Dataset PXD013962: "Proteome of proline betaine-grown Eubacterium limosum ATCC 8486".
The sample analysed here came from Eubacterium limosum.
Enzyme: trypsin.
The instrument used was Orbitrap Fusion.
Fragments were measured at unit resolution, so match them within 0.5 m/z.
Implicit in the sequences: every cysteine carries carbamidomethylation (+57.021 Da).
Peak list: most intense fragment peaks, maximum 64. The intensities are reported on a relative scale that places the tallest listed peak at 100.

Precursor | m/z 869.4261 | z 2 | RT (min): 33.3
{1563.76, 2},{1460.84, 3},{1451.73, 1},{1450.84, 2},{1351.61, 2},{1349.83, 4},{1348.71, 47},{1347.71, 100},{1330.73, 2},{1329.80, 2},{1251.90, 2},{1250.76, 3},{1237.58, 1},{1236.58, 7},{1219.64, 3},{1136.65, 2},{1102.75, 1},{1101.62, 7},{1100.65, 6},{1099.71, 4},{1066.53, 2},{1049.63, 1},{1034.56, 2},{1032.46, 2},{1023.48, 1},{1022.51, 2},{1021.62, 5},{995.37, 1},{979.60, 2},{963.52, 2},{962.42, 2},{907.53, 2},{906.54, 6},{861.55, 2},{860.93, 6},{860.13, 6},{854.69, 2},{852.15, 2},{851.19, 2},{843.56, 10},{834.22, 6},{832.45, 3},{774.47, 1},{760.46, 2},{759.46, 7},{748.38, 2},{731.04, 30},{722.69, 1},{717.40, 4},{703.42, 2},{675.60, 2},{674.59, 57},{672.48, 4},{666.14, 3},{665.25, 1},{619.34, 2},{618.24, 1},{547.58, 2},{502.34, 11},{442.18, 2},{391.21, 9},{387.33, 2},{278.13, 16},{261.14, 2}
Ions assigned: y(3) +VLR 387.33, y(4) +D 502.34, y(6) +GI 672.48, y(7) +S 759.46, y(8) +F 906.54, y(9) +D 1021.62, y(10) +D 1136.65, y(11) +N 1250.76, y(12) +P 1347.71, y(12)++ 674.59, y(13) +I 1460.84, y(13)++ 731.04, b(2) +YN 278.13, b(3) +I 391.21, b(6) +PND 717.40, b(7) +D 832.45, b(8) +F 979.60, b(9) +S 1066.53, b(11) +GI 1236.58, b(12) +D 1351.61, b(14) +VL 1563.76, b(2)-NH3 261.14, b(8)-NH3 962.42, b(11)-NH3 1219.64, y(7) iso1 760.46, y(8) iso1 907.53, y(9) iso1 1022.51, b(11) iso1 1237.58, y(11) iso1 1251.90, y(12) iso1 1348.71
Putative peptide: YNIPNDDFSGIDVLR
Certainty: 99%
Molecular formula: C77H116N20O26
Theoretical neutral mass: 1736.8370 Da
Precursor error: +0.4 ppm
Cleavages seen: 11 of 14
From protein: V-type ATP synthase alpha chain (atpA, A0AAC9QWM9)
Location: 565-579
Protein's organism: Eubacterium limosum
Order taken from the database: Y1-N2, G10-I11, V13-L14